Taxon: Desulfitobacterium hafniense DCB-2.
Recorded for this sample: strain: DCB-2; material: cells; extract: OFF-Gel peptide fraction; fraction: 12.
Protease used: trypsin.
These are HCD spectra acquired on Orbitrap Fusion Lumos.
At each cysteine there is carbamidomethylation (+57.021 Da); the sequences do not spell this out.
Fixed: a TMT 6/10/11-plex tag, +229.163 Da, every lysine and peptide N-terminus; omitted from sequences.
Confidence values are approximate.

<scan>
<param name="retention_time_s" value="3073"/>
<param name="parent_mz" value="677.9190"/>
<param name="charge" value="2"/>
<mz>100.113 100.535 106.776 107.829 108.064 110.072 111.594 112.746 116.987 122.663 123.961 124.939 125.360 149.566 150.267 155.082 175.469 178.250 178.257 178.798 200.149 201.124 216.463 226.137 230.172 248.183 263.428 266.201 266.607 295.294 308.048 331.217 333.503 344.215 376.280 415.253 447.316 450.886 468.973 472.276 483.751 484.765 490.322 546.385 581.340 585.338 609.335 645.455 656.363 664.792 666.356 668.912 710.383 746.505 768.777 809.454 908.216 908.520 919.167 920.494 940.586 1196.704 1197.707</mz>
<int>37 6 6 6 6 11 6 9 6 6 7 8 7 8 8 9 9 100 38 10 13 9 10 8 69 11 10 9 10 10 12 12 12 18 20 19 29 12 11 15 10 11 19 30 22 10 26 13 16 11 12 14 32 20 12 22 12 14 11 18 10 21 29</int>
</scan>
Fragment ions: 376.28 y1 +K | 447.32 y2 +A | 546.39 y3 +V | 645.46 y4 +V | 746.51 y5 +T | 940.59 y7 +GH | 344.22 b1 +N | 415.25 b2 +A | 472.28 b3 +G | 609.34 b4 +H | 710.38 b5 +T | 809.45 b6 +V | 908.52 b7 +V | 581.34 a4 | 668.91 prec-H2O^2 | 110.07 immonium H | 230.17 cleaved tag
Call: NAGHTVVAK
Confidence: 99%
PTMs: only the fixed ones | Monoisotopic mass: 1353.8134 Da | Share of listed intensity explained: 37% | Protein: Adenylosuccinate synthetase (purA, B8G0I5) | Protein positions: 38-46 | Order not fixed by the main ion series: none